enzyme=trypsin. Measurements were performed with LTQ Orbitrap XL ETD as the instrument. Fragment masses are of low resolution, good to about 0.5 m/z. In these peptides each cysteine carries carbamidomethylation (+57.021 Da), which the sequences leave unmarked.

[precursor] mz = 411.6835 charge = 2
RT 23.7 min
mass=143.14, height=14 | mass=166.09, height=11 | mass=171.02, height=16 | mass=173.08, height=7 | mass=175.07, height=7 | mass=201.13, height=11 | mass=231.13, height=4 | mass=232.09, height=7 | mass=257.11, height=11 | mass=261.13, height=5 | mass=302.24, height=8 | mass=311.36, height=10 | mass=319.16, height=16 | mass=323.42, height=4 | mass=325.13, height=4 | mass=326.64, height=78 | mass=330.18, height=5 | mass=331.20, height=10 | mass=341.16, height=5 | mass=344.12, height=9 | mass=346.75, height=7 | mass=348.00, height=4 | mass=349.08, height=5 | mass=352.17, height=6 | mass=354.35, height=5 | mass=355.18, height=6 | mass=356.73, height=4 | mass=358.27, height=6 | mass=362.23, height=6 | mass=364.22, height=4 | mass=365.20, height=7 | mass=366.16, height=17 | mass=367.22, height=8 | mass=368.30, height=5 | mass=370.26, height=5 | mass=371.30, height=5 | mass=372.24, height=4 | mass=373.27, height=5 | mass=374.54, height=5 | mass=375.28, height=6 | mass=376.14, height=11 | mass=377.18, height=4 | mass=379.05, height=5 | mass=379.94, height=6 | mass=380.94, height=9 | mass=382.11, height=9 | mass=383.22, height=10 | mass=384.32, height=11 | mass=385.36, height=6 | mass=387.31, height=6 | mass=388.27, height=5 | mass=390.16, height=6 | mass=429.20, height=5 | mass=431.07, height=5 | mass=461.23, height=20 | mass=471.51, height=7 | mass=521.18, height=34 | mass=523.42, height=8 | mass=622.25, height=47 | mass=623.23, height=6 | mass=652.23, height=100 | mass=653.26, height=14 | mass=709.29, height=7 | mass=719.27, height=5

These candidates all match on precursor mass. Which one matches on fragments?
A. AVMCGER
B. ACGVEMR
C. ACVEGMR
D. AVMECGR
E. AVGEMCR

It is D, AVMECGR.

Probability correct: 0.99
Annotated peaks: 143.14 -> a2 | 171.02 -> b2 | 175.07 -> y1 | 232.09 -> y2 | 302.24 -> b3 | 326.64 -> y5^2 | 376.14 -> y6^2 | 431.07 -> b4 | 521.18 -> y4 | 652.23 -> y5 | 653.26 -> y5 iso1